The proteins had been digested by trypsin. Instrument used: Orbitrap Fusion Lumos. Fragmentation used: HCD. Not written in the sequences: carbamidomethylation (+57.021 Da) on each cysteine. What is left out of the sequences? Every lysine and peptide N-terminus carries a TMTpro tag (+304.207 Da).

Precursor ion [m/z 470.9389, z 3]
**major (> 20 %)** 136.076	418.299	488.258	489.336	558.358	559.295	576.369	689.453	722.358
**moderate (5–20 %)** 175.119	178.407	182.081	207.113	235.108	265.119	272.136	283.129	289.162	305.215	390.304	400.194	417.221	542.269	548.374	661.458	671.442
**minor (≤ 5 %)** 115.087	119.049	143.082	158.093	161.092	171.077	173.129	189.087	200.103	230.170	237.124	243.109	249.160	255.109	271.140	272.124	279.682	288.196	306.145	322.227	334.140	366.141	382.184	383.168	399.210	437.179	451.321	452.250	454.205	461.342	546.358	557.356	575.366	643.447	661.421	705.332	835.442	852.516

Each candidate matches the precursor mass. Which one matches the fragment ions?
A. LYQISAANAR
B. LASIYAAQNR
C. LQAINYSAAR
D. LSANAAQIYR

The answer is LASIYAAQNR, option B. Count the b and y ions that match: 2 for A, 12 for B, 3 for C and 4 for D.

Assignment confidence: 99%
Identified fragments: 576.369 (b3), 136.076 (imm. Y), 559.295 (y5), 722.358 (y6), 488.258 (y4), 558.358 (b3-18), 689.453 (b4), 489.336 (b2), 418.299 (b1), 671.442 (b4-18), 417.221 (y3), 207.113 (int. YA-28), 175.119 (y1), 661.458 (a4), 272.136 (y2-17), 548.374 (a3), 305.215 (tag ion), 289.162 (y2), 390.304 (a1), 235.108 (int. YA), 400.194 (y3-17), 542.269 (y5-17), 705.332 (y6-17), 852.516 (b5), 158.093 (y1-17), 200.103 (int. AQ), 143.082 (int. AA), 461.342 (a2), 835.442 (y7), 115.087 (int. AA-28), 306.145 (int. YAA), 399.210 (y3-18), 271.140 (int. AAQ), 243.109 (int. QN)